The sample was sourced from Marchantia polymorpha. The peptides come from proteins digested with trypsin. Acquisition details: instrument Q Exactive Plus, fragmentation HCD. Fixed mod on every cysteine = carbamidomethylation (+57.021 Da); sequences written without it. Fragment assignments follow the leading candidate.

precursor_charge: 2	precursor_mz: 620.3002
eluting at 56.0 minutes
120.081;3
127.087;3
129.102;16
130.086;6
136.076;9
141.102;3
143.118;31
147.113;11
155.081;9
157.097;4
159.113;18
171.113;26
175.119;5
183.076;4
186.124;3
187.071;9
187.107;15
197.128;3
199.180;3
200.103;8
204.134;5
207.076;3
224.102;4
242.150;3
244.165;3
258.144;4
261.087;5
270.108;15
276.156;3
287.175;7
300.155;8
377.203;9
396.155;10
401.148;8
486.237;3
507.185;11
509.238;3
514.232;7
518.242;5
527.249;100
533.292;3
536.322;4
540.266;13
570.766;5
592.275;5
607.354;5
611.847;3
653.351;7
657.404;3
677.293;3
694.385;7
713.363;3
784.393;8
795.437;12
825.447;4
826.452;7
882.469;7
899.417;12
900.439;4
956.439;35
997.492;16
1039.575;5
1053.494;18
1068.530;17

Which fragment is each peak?
y1 (147.113); y2 (276.156); y3 (377.203); y4 (540.266); y5 (653.351); y6 (784.393); y7 (899.417); y8 (956.439); y9 (1053.494); y9(2+) (527.249); y10(2+) (570.766); b2 (187.107); y1-H2O (129.102); y1-NH3 (130.086); y2-H2O (258.144); y9-H2O(2+) (518.242); a2 (159.113); int(PG-CO) (127.087); int(PG) (155.081); int(PGD) (270.108); int(PGDM) (401.148); int(PGDMI) (514.232); int(PGDMIY) (677.293); immonium Y (136.076)

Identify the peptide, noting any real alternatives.
VSPGDMIYTEK
How sure: secure, 99%

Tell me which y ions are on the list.
y1, y2, y3, y4, y5, y6, y7, y8, y9 and y10.

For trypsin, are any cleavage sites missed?
There are none.

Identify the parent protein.
Large ribosomal subunit protein bL21m (AXG93_3410s1090, A0A176W7F7), residues 155 to 165.